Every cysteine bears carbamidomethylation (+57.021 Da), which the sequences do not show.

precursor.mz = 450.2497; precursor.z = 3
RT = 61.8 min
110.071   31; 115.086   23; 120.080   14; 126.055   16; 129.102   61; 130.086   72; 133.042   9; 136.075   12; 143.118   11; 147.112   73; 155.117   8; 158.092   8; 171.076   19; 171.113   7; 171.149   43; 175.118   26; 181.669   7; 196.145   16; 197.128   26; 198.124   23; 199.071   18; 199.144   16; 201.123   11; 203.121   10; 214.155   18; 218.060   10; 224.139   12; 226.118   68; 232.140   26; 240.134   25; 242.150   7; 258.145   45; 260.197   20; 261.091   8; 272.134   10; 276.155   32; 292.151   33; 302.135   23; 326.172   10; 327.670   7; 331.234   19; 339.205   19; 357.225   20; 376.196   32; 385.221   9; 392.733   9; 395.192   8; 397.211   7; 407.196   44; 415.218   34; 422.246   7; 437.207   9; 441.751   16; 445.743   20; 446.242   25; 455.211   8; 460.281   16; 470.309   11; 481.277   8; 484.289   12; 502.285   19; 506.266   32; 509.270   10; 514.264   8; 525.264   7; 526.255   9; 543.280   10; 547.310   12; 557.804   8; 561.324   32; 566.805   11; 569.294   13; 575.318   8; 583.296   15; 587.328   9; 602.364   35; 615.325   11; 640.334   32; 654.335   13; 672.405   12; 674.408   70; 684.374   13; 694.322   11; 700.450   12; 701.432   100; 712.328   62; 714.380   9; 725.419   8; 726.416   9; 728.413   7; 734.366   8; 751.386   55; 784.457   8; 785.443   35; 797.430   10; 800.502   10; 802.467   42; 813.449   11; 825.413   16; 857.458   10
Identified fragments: 175.12 [y1 +R]; 232.14 [y2 +G]; 583.30 [y5 +HVD]; 292.15 [y5^2]; 654.34 [y6 +A]; 327.67 [y6^2]; 751.39 [y7 +P]; 376.20 [y7^2]; 242.15 [b2 +QL]; 158.09 [y1-17]; 734.37 [y7-17]; 224.14 [b2-18]; 481.28 [b5-18]; 214.16 [a2]; 110.07 [imm(H)]
Putative peptide: QLLSGVPAHVDGR (prob. 0.99)
Error: +1.0 ppm | Cleavages seen: 6 of 12 | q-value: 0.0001 | Residues the ladder does not order: Q1-L2, L3-V6, H9-D11

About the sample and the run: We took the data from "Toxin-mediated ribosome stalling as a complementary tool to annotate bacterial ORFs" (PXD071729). organism=Mycobacterium tuberculosis H37Rv. Digest: trypsin. Instrument for these spectra: Orbitrap Eclipse.